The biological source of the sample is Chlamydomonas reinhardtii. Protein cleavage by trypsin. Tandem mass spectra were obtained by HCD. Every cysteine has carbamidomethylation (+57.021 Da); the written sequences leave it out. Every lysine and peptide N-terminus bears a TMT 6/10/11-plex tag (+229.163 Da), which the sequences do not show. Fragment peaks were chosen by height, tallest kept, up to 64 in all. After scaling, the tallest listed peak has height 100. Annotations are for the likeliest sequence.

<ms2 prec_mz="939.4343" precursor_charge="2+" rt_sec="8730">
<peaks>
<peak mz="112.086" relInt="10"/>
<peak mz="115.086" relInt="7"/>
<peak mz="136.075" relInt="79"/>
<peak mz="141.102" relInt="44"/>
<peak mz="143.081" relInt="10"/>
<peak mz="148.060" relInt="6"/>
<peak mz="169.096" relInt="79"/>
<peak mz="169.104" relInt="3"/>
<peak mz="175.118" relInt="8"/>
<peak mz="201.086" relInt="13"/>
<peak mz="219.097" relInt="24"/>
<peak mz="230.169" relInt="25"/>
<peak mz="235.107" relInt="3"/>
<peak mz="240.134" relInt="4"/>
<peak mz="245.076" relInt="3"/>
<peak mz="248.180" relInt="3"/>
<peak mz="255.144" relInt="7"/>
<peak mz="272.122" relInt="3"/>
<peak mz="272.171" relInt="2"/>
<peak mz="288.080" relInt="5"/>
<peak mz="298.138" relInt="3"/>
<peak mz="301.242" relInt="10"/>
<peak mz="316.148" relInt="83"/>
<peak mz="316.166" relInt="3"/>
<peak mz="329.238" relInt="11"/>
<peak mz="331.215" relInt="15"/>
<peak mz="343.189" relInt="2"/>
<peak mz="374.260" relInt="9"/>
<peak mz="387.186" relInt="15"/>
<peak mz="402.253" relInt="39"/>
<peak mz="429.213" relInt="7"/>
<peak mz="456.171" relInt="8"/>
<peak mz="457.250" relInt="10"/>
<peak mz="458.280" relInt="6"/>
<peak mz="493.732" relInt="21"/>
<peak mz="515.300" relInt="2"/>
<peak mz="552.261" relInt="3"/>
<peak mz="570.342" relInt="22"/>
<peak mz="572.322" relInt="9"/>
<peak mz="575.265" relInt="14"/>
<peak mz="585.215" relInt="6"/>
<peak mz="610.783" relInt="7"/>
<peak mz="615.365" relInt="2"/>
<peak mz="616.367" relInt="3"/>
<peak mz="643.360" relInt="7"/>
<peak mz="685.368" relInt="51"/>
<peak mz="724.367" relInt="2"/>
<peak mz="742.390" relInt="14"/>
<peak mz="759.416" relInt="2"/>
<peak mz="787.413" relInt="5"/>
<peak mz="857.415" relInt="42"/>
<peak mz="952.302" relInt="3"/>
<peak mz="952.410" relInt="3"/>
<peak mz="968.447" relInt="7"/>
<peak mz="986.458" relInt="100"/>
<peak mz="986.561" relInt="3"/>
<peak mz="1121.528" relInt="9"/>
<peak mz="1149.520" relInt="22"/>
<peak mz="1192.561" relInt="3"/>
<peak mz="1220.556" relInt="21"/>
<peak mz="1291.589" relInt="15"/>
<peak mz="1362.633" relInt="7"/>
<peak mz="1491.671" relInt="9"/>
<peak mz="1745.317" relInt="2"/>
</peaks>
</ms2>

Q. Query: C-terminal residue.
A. Glutamate [E].

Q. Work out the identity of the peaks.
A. 148.060: y1+, 219.097: y2+, 316.148: y3+, 387.186: y4+, 331.215: b1+, 402.253: b2+, 570.342: b4+, 685.368: b5+, 742.390: b6+, 857.415: b7+, 986.458: b8+, 1149.520: b9+, 1220.556: b10+, 1291.589: b11+, 1362.633: b12+, 1491.671: b13+, 201.086: y2-H2O+, 298.138: y3-H2O+, 968.447: b8-H2O+, 374.260: a2+, 1121.528: a9+, 1192.561: a10+, 115.086: internal-AA-CO, 141.102: internal-AP-CO, 143.081: internal-AA, 169.096: internal-AP, 235.107: internal-YA, 240.134: internal-APA, 245.076: internal-DE, 272.122: internal-AAE, 288.080: internal-DGD, 456.171: internal-PADGD, 585.215: internal-PADGDE, 136.075: imm. Y, 230.169: tag ion

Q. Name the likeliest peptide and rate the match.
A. TAPADGDEYAAAEAPAE
Estimated probability: 99%